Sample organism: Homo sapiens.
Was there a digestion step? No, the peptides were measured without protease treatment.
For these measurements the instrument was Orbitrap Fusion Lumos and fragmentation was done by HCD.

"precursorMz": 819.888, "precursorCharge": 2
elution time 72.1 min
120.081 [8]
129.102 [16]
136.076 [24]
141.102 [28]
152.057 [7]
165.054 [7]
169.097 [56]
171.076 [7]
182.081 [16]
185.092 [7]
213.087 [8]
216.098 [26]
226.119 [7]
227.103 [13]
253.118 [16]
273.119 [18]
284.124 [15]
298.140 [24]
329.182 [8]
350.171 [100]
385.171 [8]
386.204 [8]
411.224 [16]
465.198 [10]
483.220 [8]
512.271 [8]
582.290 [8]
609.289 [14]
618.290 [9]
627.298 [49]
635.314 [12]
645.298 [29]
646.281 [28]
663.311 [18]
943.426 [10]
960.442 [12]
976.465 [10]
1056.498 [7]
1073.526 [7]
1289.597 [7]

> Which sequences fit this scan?
NTGLGGYPEAITDPAY
Confidence: 0.99

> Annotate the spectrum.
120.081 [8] n/a
129.102 [16] n/a
136.076 [24] imm. Y
141.102 [28] int PA-CO
152.057 [7] n/a
165.054 [7] n/a
169.097 [56] int PA
171.076 [7] n/a
182.081 [16] y1
185.092 [7] int DP-CO
213.087 [8] int DP
216.098 [26] b2
226.119 [7] n/a
227.103 [13] int PE
253.118 [16] y2
273.119 [18] b3
284.124 [15] int DPA
298.140 [24] int PEA
329.182 [8] int TGLG
350.171 [100] y3
385.171 [8] int TDPA
386.204 [8] b4
411.224 [16] int PEAI
465.198 [10] y4
483.220 [8] b6-NH3
512.271 [8] int PEAIT
582.290 [8] n/a
609.289 [14] n/a
618.290 [9] n/a
627.298 [49] int PEAITD
635.314 [12] a7
645.298 [29] b7-H2O
646.281 [28] b7-NH3
663.311 [18] b7
943.426 [10] n/a
960.442 [12] b10
976.465 [10] y9
1056.498 [7] b11-NH3
1073.526 [7] b11
1289.597 [7] b13

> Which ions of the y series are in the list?
y1, y2, y3, y4 and y9.

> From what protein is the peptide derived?
Carbamoyl-phosphate synthase [ammonia], mitochondrial (CPS1, P31327), residues 74 to 89.

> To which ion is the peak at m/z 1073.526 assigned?
Assignment for m/z 1073.526: b11, i.e. the first 11 residues (NTGLGGYPEAI), charge 1+.